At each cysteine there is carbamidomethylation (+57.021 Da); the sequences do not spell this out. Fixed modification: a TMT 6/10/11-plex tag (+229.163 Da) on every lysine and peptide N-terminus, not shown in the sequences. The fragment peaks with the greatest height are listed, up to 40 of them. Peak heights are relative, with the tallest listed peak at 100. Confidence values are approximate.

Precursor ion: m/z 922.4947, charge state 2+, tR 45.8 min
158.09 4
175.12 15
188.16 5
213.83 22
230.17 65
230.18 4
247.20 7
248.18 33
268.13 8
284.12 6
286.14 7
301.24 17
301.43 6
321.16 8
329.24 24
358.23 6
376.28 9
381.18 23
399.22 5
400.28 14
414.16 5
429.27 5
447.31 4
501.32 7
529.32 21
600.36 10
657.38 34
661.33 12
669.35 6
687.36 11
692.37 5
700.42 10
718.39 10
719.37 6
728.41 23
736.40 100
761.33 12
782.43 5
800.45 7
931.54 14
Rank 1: VAEAGAPPADPSTLYR [very strong]
Mods: only the fixed ones
Elemental formula: C79[13C]4H131N20[15N]O26
Theoretical neutral mass: 1842.9679 Da
Intensity explained: 70%
Cleavages seen: 8 of 15
Source protein: Reticulon-4 receptor-like 2 (Rtn4rl2, Q7M6Z0)
Peptide ends: one end was not made by the enzyme
Order taken from the database: P7-D10, P11-Y15
Assigned peaks: 736.40 -> y6 | 230.17 -> whole tag | 657.38 -> b5 | 329.24 -> b1 | 728.41 -> b6 | 381.18 -> int PPAD | 529.32 -> b3 | 301.24 -> a1 | 175.12 -> y1 | 400.28 -> b2 | 700.42 -> a6 | 600.36 -> b4 | 718.39 -> y6-H2O | 321.16 -> y2-NH3 | 268.13 -> int PST-H2O | 501.32 -> a3 | 286.14 -> int PST | 719.37 -> y6-NH3 | 284.12 -> int PAD | 399.22 -> int PSTL | 158.09 -> y1-NH3

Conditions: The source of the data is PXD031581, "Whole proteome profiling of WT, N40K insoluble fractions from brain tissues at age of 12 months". The sample analysed here came from Mus musculus. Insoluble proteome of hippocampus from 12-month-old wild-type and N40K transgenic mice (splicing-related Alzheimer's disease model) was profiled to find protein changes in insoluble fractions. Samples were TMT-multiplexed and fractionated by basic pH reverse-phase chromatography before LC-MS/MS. The sample: run type: fraction series; material: hippocampus; time: 12 months of age; extract: RIPA-insoluble fraction (8 M urea, 2% SDS); tmt mix: wild type and N40K transgenic; fraction: 33. The digest was prepared with trypsin. Peptides were fragmented with HCD and the spectra were recorded on Q Exactive HF.